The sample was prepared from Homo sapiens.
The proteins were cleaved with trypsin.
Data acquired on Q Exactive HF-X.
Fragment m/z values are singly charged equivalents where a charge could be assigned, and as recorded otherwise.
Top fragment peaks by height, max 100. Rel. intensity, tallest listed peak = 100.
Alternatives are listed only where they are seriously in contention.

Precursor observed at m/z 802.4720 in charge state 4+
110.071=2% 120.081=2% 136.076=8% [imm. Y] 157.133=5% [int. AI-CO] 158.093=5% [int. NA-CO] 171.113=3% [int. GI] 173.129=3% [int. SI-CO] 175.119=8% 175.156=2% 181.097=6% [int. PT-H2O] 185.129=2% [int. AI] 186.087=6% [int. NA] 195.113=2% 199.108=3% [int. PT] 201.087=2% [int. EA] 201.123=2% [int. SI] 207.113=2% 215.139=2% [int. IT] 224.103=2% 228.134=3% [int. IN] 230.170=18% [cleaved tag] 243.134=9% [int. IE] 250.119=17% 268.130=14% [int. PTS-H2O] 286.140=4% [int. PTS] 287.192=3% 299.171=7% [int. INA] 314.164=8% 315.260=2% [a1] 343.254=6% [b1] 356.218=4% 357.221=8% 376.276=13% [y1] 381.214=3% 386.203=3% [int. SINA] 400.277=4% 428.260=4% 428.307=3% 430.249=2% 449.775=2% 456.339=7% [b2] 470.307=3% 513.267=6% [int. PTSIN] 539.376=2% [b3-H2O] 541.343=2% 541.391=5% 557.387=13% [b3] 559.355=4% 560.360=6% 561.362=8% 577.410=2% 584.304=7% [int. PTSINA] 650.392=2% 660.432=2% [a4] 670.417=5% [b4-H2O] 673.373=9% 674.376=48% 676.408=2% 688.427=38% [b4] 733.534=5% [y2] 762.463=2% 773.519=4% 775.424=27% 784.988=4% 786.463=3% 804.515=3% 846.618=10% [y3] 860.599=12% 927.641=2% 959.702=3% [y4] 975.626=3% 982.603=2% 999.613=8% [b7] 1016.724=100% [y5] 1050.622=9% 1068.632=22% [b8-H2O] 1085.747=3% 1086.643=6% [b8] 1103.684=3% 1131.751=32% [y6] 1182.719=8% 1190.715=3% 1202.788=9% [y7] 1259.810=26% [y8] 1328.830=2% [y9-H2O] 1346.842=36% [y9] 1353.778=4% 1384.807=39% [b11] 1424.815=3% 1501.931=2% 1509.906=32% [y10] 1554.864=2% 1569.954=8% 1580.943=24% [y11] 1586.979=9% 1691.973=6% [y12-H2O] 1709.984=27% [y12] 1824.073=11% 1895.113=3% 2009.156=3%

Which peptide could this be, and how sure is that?
(+229.16)-IITMLPTSINAIEAYSGAN(+0.98)GILK(+229.16)K(+229.16) (0.99)

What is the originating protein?
3-hydroxyisobutyrate dehydrogenase, mitochondrial (HIBADH, P31937), residues 99 to 122.

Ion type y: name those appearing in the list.
y1, y2, y3, y4, y5, y6, y7, y8, y9, y10, y11 and y12.